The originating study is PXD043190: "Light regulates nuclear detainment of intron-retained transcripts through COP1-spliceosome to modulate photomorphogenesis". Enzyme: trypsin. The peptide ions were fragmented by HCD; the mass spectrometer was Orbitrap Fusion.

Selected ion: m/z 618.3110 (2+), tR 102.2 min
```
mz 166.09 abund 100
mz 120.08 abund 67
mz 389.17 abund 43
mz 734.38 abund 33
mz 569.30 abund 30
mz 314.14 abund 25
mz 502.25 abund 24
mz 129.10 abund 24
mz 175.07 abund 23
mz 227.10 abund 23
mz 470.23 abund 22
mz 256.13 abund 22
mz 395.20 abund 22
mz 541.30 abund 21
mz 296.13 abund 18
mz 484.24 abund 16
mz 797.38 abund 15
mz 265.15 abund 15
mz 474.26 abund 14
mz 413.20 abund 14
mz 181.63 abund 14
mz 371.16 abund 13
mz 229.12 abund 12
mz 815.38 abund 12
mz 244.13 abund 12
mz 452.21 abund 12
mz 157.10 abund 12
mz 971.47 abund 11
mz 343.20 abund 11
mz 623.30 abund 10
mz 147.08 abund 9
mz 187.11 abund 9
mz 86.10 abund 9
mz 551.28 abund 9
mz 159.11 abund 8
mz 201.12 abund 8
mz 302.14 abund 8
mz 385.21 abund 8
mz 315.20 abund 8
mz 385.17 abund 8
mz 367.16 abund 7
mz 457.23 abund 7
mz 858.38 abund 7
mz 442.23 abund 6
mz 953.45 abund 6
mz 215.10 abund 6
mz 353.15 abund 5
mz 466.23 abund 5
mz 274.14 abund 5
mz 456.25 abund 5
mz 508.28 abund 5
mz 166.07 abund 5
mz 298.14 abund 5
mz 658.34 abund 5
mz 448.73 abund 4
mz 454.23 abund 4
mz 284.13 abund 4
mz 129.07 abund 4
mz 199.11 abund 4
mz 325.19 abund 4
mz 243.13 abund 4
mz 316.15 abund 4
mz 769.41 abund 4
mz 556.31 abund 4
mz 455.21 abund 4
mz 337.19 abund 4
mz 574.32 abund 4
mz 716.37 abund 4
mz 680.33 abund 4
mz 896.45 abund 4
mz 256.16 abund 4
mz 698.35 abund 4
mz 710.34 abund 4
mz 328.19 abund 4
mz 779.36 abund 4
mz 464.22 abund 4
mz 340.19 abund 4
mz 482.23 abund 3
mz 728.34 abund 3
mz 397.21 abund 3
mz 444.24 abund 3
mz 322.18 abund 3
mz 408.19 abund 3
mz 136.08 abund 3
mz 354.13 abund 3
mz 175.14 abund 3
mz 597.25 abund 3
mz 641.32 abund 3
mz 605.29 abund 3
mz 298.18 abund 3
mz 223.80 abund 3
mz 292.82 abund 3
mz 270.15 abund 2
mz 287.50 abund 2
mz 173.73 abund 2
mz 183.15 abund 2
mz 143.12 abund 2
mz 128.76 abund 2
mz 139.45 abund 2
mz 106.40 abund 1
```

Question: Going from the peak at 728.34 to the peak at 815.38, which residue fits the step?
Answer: With a residue mass of 87.03, serine (S) matches the gap of 87.04.

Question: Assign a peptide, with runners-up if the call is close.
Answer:
  SSVDLPESVGVF - confident, 99%

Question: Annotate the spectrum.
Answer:
m/z 86.10: immonium L/I
m/z 120.08: immonium F
m/z 129.10: int. VG-28
m/z 147.08: a2
m/z 157.10: int. VG
m/z 159.11: int. SV-28
m/z 166.09: y1
m/z 175.07: b2
m/z 187.11: int. SV
m/z 199.11: int. PE-28
m/z 201.12: int. DL-28
m/z 215.10: int. VD
m/z 227.10: int. PE
m/z 229.12: int. DL
m/z 244.13: int. SVG
m/z 256.13: b3-18
m/z 265.15: y2
m/z 274.14: b3
m/z 284.13: int. SVD-18
m/z 296.13: int. PES-18
m/z 298.14: int. ESV-18
m/z 302.14: int. SVD
m/z 314.14: int. PES
m/z 316.15: int. ESV
m/z 322.18: y3
m/z 328.19: int. VDL
m/z 340.19: int. LPE
m/z 343.20: int. SVGV
m/z 371.16: b4-18
m/z 389.17: b4
m/z 413.20: int. PESV
m/z 455.21: int. DLPE
m/z 470.23: int. PESVG
m/z 474.26: a5
m/z 484.24: b5-18
m/z 502.25: b5
m/z 508.28: y5
m/z 569.30: int. PESVGV
m/z 710.34: b7-18
m/z 716.37: y7-18
m/z 728.34: b7
m/z 734.38: y7
m/z 797.38: b8-18
m/z 815.38: b8
m/z 953.45: b10-18
m/z 971.47: b10

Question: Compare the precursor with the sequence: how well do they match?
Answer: m/z calculated: 618.3113. Resulting error: -0.6 ppm.

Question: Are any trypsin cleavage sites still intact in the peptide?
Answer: None.